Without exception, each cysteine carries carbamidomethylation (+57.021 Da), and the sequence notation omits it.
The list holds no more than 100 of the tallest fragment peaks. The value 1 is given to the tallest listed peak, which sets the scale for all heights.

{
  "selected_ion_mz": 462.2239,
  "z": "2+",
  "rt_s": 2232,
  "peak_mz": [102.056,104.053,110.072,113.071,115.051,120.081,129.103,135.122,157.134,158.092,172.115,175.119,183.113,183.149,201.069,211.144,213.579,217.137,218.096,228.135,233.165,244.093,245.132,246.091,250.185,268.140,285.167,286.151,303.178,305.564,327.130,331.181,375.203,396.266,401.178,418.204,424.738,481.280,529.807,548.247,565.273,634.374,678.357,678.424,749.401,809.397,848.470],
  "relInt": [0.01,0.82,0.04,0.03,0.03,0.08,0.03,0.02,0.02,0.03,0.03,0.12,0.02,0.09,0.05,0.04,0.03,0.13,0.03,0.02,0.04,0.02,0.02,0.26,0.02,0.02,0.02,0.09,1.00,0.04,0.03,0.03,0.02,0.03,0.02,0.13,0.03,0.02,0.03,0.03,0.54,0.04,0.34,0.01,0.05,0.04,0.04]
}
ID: GGMLFDQR - 99%
PTMs: none
Chemical formula: C39H62N12O12S
Calculated monoisotopic mass: 922.4331 Da
Share of listed intensity explained: 81%
Precursor neutral mass: 922.433 Da
Specificity: one end was not made by the enzyme
Fragment annotation: 104.053 immonium M, 115.051 b2, 120.081 immonium F, 158.092 y1-NH3, 175.119 y1, 217.137 int. ML-CO, 218.096 a3, 244.093 int. DQ, 245.132 int. ML, 246.091 b3, 285.167 y2-H2O, 286.151 y2-NH3, 303.178 y2, 401.178 y3-NH3, 418.204 y3, 548.247 y4-NH3, 565.273 y4, 678.357 y5, 809.397 y6

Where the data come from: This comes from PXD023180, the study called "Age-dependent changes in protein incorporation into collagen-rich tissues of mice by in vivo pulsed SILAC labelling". The sample under study is from Mus musculus. Sample conditions: treatment: pulsed SILAC heavy lysine diet. The protein sample was treated with trypsin for digestion. Precursor fragmentation: HCD.